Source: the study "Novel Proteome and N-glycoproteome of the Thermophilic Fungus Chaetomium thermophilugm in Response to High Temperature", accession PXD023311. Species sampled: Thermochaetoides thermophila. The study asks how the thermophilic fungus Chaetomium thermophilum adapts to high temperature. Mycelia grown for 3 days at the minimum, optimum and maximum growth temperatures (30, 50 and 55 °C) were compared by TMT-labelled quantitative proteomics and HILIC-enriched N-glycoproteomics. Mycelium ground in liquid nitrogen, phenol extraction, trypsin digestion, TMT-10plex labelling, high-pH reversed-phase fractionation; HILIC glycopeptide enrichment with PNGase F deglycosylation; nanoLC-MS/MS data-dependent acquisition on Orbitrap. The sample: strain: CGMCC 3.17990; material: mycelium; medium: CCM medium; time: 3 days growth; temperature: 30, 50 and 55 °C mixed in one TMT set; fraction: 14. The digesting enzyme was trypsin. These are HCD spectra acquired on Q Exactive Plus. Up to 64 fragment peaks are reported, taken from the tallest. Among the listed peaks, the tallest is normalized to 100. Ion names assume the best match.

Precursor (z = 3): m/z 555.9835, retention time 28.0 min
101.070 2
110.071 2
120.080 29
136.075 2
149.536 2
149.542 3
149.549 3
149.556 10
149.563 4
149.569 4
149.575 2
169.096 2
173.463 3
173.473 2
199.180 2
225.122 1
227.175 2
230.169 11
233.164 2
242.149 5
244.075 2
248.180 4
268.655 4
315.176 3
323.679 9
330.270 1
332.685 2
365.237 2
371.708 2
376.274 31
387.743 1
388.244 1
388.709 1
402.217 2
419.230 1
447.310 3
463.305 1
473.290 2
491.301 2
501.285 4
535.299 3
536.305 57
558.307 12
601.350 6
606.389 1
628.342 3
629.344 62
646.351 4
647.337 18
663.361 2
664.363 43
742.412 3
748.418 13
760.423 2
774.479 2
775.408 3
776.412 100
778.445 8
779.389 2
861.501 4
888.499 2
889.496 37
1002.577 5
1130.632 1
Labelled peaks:
- y1 +K[TMT6plex], 376.274
- y2 +C[Carbamidomethyl], 536.305
- y2^2, 268.655
- y3 +Q, 664.363
- y3^2, 332.685
- b2 +[TMT6plex]-N[Deamidated]G, 402.217
- b3 +V, 501.285
- b4 +G, 558.307
- b5 +A, 629.344
- b6 +F, 776.412
- b7 +I, 889.496
- b8 +L, 1002.577
- b9 +Q, 1130.632
- y3-H2O, 646.351
- y3-NH3, 647.337
- y4-NH3, 760.423
- a3, 473.290
- a5, 601.350
- a6, 748.418
- a7, 861.501
- internal-IL-CO, 199.180
- internal-IL, 227.175
- internal-LQ, 242.149
- immonium Q, 101.070
- immonium F, 120.080
- whole tag, 230.169
Rank 1: [TMT6plex]-N[Deamidated]GVGAFILQC[Carbamidomethyl]K[TMT6plex] - 98%
PTMs: a TMT 6/10/11-plex tag on the N-terminus, deamidation on N1, carbamidomethylation on C10 and a TMT 6/10/11-plex tag on K11
Calculated monoisotopic mass: 1664.9326 Da
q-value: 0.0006
Organism: Chaetomium thermophilum
Order not fixed by the main ion series: N1-G2